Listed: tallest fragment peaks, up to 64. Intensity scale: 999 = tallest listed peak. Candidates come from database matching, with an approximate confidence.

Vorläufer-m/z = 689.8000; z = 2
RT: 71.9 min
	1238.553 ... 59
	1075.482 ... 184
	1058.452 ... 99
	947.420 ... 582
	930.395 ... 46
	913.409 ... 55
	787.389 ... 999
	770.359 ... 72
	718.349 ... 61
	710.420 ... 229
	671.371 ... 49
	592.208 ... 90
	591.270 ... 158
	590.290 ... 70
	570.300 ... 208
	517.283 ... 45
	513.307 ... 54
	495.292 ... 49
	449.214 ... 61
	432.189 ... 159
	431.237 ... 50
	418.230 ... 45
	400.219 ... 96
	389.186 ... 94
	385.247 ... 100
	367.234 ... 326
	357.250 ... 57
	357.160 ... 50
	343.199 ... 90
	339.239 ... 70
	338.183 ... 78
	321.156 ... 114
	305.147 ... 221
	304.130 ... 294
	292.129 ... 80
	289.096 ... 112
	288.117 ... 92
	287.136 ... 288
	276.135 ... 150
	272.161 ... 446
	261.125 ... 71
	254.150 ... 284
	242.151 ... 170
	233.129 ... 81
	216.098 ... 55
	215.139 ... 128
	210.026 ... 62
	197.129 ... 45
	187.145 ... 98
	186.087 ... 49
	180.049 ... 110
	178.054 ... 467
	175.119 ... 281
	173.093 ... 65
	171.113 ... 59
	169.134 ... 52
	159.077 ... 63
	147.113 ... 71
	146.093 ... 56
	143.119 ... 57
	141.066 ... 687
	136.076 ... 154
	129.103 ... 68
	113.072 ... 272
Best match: (carb)-PYQC(cam)PVC(cam)QQR
Chance of being right: 0.90
Mods: carbamylation on the N-terminus, carbamidomethylation on C4 and carbamidomethylation on C7
Calculated monoisotopic mass: 1377.5918 Da
Precursor mass error: -4.6 ppm
Explained intensity: 47%
From protein: Myc-associated zinc finger protein (MAZ, P56270)
Protein positions: 306-315
Measured neutral mass: 1377.585 Da
Order not shown by the fragments: P5-V6
Labelled peaks:
	1238.553 ... 59 y(9)
	1075.482 ... 184 y(8)
	1058.452 ... 99 y(8)-NH3
	947.420 ... 582 y(7)
	930.395 ... 46 y(7)-NH3
	913.409 ... 55 ?
	787.389 ... 999 y(6)
	770.359 ... 72 y(6)-NH3
	718.349 ... 61 ?
	710.420 ... 229 ?
	671.371 ... 49 ?
	592.208 ... 90 ?
	591.270 ... 158 y(4)
	590.290 ... 70 ?
	570.300 ... 208 ?
	517.283 ... 45 ?
	513.307 ... 54 ?
	495.292 ... 49 ?
	449.214 ... 61 ?
	432.189 ... 159 b(3)
	431.237 ... 50 y(3)
	418.230 ... 45 ?
	400.219 ... 96 ?
	389.186 ... 94 ?
	385.247 ... 100 ?
	367.234 ... 326 ?
	357.250 ... 57 ?
	357.160 ... 50 int. C(cam)PV
	343.199 ... 90 ?
	339.239 ... 70 ?
	338.183 ... 78 ?
	321.156 ... 114 ?
	305.147 ... 221 ?
	304.130 ... 294 b(2)
	292.129 ... 80 int. YQ
	289.096 ... 112 int. QC(cam)
	288.117 ... 92 ?
	287.136 ... 288 ?
	276.135 ... 150 a(2)
	272.161 ... 446 ?
	261.125 ... 71 ?
	254.150 ... 284 ?
	242.151 ... 170 ?
	233.129 ... 81 ?
	216.098 ... 55 ?
	215.139 ... 128 ?
	210.026 ... 62 ?
	197.129 ... 45 int. PV
	187.145 ... 98 ?
	186.087 ... 49 ?
	180.049 ... 110 ?
	178.054 ... 467 ?
	175.119 ... 281 y(1)
	173.093 ... 65 ?
	171.113 ... 59 ?
	169.134 ... 52 int. PV-CO
	159.077 ... 63 ?
	147.113 ... 71 ?
	146.093 ... 56 ?
	143.119 ... 57 ?
	141.066 ... 687 b(1)
	136.076 ... 154 imm(Y)
	129.103 ... 68 ?
	113.072 ... 272 a(1)

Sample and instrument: Species sampled: Homo sapiens. Experimental condition: strain: HEK293T; material: cells; method: Q Exactive, data-dependent MS/MS. Digestion was done with trypsin. Dissociation method: HCD.